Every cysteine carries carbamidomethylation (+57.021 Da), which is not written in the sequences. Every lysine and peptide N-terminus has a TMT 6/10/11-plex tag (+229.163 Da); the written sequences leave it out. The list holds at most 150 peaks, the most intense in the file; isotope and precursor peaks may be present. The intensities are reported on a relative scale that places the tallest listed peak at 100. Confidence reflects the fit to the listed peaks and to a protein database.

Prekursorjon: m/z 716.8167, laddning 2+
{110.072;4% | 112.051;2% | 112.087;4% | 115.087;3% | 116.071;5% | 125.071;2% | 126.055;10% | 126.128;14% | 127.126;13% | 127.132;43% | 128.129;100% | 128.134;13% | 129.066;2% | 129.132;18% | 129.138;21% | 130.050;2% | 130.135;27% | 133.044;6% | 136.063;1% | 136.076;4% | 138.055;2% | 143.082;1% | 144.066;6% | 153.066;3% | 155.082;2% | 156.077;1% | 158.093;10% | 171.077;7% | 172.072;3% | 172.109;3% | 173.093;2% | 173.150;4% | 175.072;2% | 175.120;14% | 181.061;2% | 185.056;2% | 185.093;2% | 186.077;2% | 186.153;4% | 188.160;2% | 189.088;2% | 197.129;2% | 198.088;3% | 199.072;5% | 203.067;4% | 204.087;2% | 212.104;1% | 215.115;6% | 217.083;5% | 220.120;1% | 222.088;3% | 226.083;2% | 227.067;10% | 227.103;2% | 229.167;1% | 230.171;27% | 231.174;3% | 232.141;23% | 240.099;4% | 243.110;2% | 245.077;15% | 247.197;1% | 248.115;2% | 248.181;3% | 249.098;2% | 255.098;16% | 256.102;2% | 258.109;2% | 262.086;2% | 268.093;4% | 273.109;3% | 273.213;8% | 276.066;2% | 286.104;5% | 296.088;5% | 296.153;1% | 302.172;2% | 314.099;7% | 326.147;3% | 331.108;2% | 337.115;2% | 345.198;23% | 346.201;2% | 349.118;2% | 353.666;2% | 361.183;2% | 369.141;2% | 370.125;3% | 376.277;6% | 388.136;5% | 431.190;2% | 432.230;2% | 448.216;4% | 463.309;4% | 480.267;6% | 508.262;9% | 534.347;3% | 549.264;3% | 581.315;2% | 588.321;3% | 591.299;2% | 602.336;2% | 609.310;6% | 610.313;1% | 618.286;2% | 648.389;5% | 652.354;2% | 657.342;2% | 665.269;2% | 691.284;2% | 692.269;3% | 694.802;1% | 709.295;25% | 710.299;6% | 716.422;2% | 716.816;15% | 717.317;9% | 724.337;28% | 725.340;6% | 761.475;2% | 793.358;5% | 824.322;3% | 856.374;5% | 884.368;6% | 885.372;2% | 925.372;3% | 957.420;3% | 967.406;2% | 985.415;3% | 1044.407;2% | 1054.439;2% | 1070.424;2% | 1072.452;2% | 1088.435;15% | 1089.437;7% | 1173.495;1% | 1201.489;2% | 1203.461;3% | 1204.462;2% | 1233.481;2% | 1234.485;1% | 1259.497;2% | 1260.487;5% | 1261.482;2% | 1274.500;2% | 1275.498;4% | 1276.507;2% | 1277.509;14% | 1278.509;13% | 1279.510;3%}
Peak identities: 175.120: y1 +R, 232.141: y2 +G, 361.183: y3 +E, 448.216: y4 +S, 549.264: y5 +T, 709.295: y6 +C, 824.322: y7 +D, 925.372: y8 +T, 1088.435: y9 +Y, 345.198: b1 +N(deam), 508.262: b2 +Y, 609.310: b3 +T, 724.337: b4 +D, 884.368: b5 +C, 985.415: b6 +T, 1072.452: b7 +S, 1201.489: b8 +E, 158.093: y1-NH3, 215.115: y2-NH3, 431.190: y4-NH3, 691.284: y6-H2O, 692.269: y6-NH3, 1070.424: y9-H2O, 591.299: b3-H2O, 967.406: b6-H2O, 1054.439: b7-H2O, 480.267: a2, 581.315: a3, 856.374: a5, 957.420: a6, 1173.495: a8, 716.816: prec^2+, 171.077: int(TS-H2O), 189.088: int(TS), 199.072: int(TD-H2O), 217.083: int(TD), 262.086: int(CT), 276.066: int(DC), 331.108: int(CTS-H2O), 349.118: int(CTS), 112.087: R-NH3 immonium, 133.044: C(cam) immonium, 136.076: Y immonium, 230.171: whole tag, 126.128: reporter, 127.126: reporter, 127.132: reporter, 128.129: reporter, 128.134: reporter, 129.132: reporter, 129.138: reporter, 130.135: reporter, 231.174: whole tag M+1, 346.201: b1 M+1, 610.313: b3 M+1, 710.299: y6 M+1, 717.317: prec^2+ M+1, 725.340: b4 M+1, 885.372: b5 M+1, 1089.437: y9 M+1
Shortlist:
1. N(deam)YTDCTSEGR (near certain, 99%)
Molecular formula: C54[13C]4H90N15[15N]O24S | Calculated monoisotopic mass: 1431.6139 Da | Mass error: +3.4 ppm | Species: Mus musculus | Neutral mass: 1431.619 Da | Order not fixed by the main ion series: none

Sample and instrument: Sample species: Mus musculus. The study examines signaling changes underlying beta-cell dysfunction in obese diabetic db/db mice and their recovery toward a normal phenotype when moved from a hyperglycemic to a euglycemic environment. Pancreatic islets from db/db and wild-type mice were profiled by TMT-based quantitative phosphoproteomics and sialylated N-glycopeptide proteomics. The sample: strain: C57BL/6J; material: pancreatic islets.